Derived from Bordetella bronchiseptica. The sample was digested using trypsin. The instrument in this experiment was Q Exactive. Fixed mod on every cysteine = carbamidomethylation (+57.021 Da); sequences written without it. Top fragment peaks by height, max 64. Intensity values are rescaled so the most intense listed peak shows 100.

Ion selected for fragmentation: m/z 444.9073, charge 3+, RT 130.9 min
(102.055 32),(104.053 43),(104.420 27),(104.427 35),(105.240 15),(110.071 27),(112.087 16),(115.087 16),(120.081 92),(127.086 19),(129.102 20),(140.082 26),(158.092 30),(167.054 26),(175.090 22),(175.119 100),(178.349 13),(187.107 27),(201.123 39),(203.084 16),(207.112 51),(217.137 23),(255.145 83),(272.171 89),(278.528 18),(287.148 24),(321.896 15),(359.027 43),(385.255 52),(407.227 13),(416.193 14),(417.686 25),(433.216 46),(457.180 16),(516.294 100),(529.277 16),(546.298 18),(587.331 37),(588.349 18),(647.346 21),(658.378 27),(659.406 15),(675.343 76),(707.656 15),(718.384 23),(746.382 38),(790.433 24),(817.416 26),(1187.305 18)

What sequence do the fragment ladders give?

Precursor record: m/z 444.9073 | charge 3+ | neutral mass 1331.700 Da.

Reading the y ions from the C-terminus, with water plus a proton (19.018) as the start:
y1 175.119: +156.101 = R
y2 272.171: +97.052 = P
y3 385.255: +113.084 = L/I
y4 516.294: +131.039 = M
y5 587.331: +71.037 = A
What is left from the last y ion to MH+: 745.38 = a gap, left open

From the N-terminus, the b series, with one proton (1.007) as its origin:
b ion 433.216: +432.209 = a gap, left open
b ion 546.298: +113.082 = L/I
b ion 675.343: +129.045 = E
b ion 746.382: +71.039 = A
b ion 817.416: +71.034 = A

What the steps support is [432.209 Da]LEAAMLPR; they leave the rest open. L is written for L/I.

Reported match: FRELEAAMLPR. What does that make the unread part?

432.209: FRE, 432.212 by calculation
Total: 1331.702 Da calculated, 1331.700 Da from the precursor.

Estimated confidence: 0.99
Labelled peaks: 102.055 [immonium E] | 104.053 [immonium M] | 112.087 [immonium R-NH3] | 120.081 [immonium F] | 158.092 [y1-NH3] | 175.090 [AM-CO internal] | 175.119 [y1] | 203.084 [AM internal] | 255.145 [y2-NH3] | 272.171 [y2] | 287.148 [b2-NH3] | 385.255 [y3] | 416.193 [b3-NH3] | 433.216 [b3] | 516.294 [y4] | 529.277 [b4-NH3] | 546.298 [b4] | 587.331 [y5] | 647.346 [a5] | 675.343 [b5] | 718.384 [a6] | 746.382 [b6] | 817.416 [b7]